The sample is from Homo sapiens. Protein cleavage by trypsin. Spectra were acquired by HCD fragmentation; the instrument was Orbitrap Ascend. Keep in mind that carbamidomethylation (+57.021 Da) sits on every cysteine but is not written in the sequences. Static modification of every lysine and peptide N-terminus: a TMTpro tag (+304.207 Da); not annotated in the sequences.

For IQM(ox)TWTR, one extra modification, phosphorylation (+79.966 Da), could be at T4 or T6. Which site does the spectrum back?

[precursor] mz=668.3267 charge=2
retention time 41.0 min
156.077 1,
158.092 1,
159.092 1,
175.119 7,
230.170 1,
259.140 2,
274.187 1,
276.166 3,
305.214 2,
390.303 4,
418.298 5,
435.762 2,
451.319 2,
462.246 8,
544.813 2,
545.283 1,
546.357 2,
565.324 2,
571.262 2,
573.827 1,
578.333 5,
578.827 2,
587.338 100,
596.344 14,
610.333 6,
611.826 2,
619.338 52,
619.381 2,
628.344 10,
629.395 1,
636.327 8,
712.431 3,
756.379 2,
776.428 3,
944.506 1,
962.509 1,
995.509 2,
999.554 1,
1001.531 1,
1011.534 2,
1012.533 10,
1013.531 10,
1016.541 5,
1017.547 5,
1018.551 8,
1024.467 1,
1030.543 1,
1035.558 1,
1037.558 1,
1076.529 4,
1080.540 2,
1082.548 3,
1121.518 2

y2 at 276.166 and y3 at 462.246 can be explained by T4 but not by T6. The modification is located at T4, i.e. IQM(ox)T(ph)WTR.

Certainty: 99%
Fragment annotation: {"175.119": "y1", "276.166": "y2", "462.246": "y3", "418.298": "b1", "546.357": "b2", "158.092": "y1-NH3", "259.140": "y2-NH3", "545.283": "y4-H3PO4", "629.395": "b3-CH4SO", "776.428": "b4-H3PO4", "962.509": "b5-H3PO4", "390.303": "a1", "619.338": "prec-H3PO4++", "636.327": "prec-CH4SO++", "159.092": "imm W", "305.214": "tag ion"}